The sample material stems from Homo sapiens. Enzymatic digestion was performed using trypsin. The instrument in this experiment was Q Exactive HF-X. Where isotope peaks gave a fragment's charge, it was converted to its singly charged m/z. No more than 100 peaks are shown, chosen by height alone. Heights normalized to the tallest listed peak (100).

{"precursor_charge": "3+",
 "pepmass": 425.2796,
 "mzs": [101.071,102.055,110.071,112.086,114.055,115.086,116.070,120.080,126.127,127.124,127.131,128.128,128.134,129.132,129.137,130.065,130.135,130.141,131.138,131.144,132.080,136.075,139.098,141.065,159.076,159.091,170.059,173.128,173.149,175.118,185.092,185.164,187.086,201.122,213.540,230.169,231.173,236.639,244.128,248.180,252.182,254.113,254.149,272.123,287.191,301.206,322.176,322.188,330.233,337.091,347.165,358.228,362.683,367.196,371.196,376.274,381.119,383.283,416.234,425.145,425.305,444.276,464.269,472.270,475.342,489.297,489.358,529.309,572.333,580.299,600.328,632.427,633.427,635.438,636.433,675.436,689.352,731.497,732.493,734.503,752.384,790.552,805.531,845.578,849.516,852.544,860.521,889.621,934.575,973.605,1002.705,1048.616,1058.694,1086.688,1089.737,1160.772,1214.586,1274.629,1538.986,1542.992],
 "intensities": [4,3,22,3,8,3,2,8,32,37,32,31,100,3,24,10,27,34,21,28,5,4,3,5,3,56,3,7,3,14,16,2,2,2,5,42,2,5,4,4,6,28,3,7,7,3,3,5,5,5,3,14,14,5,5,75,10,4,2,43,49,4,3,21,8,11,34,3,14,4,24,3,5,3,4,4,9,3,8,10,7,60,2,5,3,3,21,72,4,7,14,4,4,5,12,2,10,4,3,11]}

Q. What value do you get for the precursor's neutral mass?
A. 1272.817 Da, where the mass equals 3 times (m/z − 1.00728).

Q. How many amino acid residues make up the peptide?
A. 8 residues in total.

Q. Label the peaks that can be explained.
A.
376.27 y1
790.55 y3
889.62 y4
1002.71 y5
1089.74 y6
1160.77 y7
114.06 b1
185.09 b2
272.12 b3
254.11 b3-H2O
367.20 b4-H2O
244.13 a3
230.17 whole tag
126.13 reporter
127.12 reporter
127.13 reporter
128.13 reporter
128.13 reporter
129.13 reporter
129.14 reporter
130.14 reporter
130.14 reporter
131.14 reporter
131.14 reporter
231.17 whole tag 13C

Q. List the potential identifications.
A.
  [+42.0106]-AASLVGK[+229.1629]K[+229.1629], firm, 98%

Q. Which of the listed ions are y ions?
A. y1, y3, y4, y5, y6 and y7.